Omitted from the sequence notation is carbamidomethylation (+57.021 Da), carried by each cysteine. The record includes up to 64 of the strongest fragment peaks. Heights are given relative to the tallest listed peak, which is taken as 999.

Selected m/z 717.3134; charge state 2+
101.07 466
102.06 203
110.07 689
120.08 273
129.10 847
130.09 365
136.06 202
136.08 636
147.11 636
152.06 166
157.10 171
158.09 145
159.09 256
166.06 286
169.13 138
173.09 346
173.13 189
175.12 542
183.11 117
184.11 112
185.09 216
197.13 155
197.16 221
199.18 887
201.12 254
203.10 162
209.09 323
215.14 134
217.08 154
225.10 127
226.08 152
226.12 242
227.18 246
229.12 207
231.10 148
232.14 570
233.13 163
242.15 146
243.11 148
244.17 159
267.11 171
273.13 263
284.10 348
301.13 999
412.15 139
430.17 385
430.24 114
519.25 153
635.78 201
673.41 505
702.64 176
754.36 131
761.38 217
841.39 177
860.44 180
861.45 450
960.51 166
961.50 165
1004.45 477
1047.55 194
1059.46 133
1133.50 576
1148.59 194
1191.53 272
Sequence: YHEYSLYMDGR
Confidence in the match: 99%
Mods: none
Elemental formula: C64H88N16O20S
Theoretical neutral mass: 1432.6082 Da
Precursor mass error: +2.9 ppm
Share of listed intensity explained: 33%
Precursor neutral mass: 1432.612 Da
Order not fixed by the main ion series: L6-D9
Fragment ions:
- y1, 175.12
- y2, 232.14
- y6, 754.36
- y7, 841.39
- y8, 1004.45
- y9, 1133.50
- y10²⁺, 635.78
- b2, 301.13
- b3, 430.17
- y1-NH3, 158.09
- a2, 273.13
- imm(E), 102.06
- imm(H), 110.07
- imm(Y), 136.08

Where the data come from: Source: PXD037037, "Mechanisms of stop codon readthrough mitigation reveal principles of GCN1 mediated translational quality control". Species listed for the study: Caenorhabditis elegans and Homo sapiens. The proteins had been digested by trypsin. Instrument: Q Exactive HF; fragmentation: HCD.